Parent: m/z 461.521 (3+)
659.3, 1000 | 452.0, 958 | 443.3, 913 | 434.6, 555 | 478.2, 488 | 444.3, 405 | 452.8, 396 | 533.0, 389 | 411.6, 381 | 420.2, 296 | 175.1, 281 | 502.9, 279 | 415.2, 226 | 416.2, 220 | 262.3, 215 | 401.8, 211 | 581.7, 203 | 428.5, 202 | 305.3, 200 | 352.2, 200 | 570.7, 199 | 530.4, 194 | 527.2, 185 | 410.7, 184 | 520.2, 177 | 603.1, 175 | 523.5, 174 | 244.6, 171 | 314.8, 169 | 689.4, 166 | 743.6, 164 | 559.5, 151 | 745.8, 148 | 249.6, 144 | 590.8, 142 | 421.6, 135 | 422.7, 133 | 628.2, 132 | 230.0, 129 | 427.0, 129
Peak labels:
175.1 → y1
530.4 → y4
659.3 → y5
590.8 → y10^2
478.2 → b5
ID: DSGMSVM(+15.99)EMSHR
Chance of being right: 0.75
Other candidates: DSGM(+15.99)SVMEMSHR 0.15; anything else 0.10
The site of the modification is ambiguous.
Protein match: Phosphoserine aminotransferase (serC, A0A2T5IN74); Location: 31-42; Precursor neutral mass: 1381.541 Da

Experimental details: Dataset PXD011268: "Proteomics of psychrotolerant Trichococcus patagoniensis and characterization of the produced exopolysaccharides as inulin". The sample was sourced from Trichococcus patagoniensis. Recorded for this sample: strain: DSM 18806T; material: cells; treatment: growth at 30 °C; extract: French press lysate, in-gel tryptic digest; fraction: gel slice b. Digestion was done with trypsin. For these measurements the instrument was LTQ Orbitrap and fragmentation was done by CID. Fragments were measured at unit resolution, so match them within 0.5 m/z.